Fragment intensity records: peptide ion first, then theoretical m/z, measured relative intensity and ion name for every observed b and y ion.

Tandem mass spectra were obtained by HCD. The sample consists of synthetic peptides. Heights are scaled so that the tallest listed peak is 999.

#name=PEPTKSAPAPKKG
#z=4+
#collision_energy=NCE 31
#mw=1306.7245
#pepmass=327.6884
204.134 | 856 y2
215.145 | 408 y4^2
227.103 | 999 b2
250.663 | 20 y5^2
277.153 | 41 b5^2
299.190 | 907 y6^2
320.669 | 41 b6^2
324.155 | 61 b3
332.229 | 306 y3
334.708 | 71 y7^2
356.187 | 724 b7^2
361.217 | 82 y11^3
378.224 | 61 y8^2
404.714 | 41 b8^2
425.203 | 61 b4
429.282 | 816 y4
492.795 | 20 y10^2
500.319 | 153 y5
553.298 | 31 b5
597.372 | 153 y6
668.409 | 10 y7
711.367 | 10 b7
755.441 | 31 y8

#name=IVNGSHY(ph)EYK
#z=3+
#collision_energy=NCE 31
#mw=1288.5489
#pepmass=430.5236
147.113 | 659 y1
213.160 | 200 b2
310.176 | 719 y2
410.157 | 470 y5^2
439.219 | 40 y3
453.673 | 230 y6^2
482.184 | 669 y7^2
539.206 | 999 y8^2
588.740 | 500 y9^2
682.248 | 549 y4
819.307 | 440 y5
906.339 | 180 y6
963.361 | 410 y7
1077.404 | 100 y8

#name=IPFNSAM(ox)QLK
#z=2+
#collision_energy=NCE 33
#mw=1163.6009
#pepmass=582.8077
147.113 | 130 y1
211.144 | 150 b2
260.197 | 60 y2
358.213 | 30 b3
388.255 | 60 y3
472.255 | 10 b4
477.739 | 20 y8^2
526.266 | 999 y9^2
535.291 | 80 y4
559.287 | 10 b5
606.328 | 100 y5
693.360 | 260 y6
777.360 | 30 b7
807.403 | 659 y7
905.419 | 50 b8
954.471 | 539 y8
1051.524 | 170 y9

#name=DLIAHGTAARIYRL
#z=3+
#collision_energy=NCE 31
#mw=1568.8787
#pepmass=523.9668
132.102 | 50 y1
229.118 | 260 b2
342.202 | 100 b3
413.239 | 20 b4
451.266 | 10 y3
482.290 | 20 y8^2
510.801 | 310 y9^2
550.298 | 20 b5
579.331 | 480 y10^2
614.849 | 999 y11^2
671.391 | 430 y12^2